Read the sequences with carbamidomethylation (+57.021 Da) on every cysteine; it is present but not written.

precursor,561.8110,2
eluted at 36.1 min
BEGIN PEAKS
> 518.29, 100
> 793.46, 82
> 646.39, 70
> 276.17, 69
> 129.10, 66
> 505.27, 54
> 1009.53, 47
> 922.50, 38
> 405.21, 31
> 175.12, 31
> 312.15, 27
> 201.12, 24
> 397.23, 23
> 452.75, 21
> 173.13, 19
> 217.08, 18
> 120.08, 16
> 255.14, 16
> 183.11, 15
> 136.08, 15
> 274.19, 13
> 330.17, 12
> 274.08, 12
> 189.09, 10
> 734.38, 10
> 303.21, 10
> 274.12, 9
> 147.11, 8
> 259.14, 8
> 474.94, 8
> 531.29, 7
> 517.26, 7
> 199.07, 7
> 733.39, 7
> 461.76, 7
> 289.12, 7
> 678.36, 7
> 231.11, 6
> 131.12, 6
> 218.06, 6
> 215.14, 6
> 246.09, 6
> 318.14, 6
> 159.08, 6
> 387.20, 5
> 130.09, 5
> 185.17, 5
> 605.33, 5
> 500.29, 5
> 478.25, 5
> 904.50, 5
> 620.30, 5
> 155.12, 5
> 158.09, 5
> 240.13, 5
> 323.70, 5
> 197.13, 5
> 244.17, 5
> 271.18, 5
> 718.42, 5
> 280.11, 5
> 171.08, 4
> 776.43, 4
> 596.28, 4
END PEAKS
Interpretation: LSEFKLETR (high, 99%)
Modified residues: none | Theoretical neutral mass: 1121.6081 Da | Error: -0.6 ppm | Matched intensity: 72% | Bonds covered: 8 of 8 | From protein: 3'-5' exoribonuclease 1 (ERI1, Q8IV48) | Protein's organism: Homo sapiens | Precursor neutral mass: 1121.607 Da | Stretches of unproven order: none
Fragment assignments: 175.12 y1 | 276.17 y2 | 405.21 y3 | 518.29 y4 | 646.39 y5 | 323.70 y5^2+ | 793.46 y6 | 397.23 y6^2+ | 922.50 y7 | 461.76 y7^2+ | 1009.53 y8 | 505.27 y8^2+ | 201.12 b2 | 330.17 b3 | 605.33 b5 | 718.42 b6 | 158.09 y1-NH3 | 259.14 y2-NH3 | 387.20 y3-H2O | 500.29 y4-H2O | 776.43 y6-NH3 | 904.50 y7-H2O | 452.75 y7-H2O^2+ | 183.11 b2-H2O | 312.15 b3-H2O | 173.13 a2 | 189.09 internal SE-CO | 199.07 internal SE-H2O | 217.08 internal SE | 120.08 imm. F

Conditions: The sample is from Homo sapiens. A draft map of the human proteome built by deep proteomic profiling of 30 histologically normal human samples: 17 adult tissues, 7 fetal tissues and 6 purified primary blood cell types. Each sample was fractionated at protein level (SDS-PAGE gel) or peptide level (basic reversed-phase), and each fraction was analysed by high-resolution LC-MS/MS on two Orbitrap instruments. Sample conditions: clinical group: histologically normal; time: fetal; material: ovary; extract: basic reversed-phase peptide fractionation; method: basic reversed-phase fractionation, LTQ Orbitrap Elite; fraction: 10. Proteins were cut into peptides with trypsin. The technique used to fragment the peptides was HCD.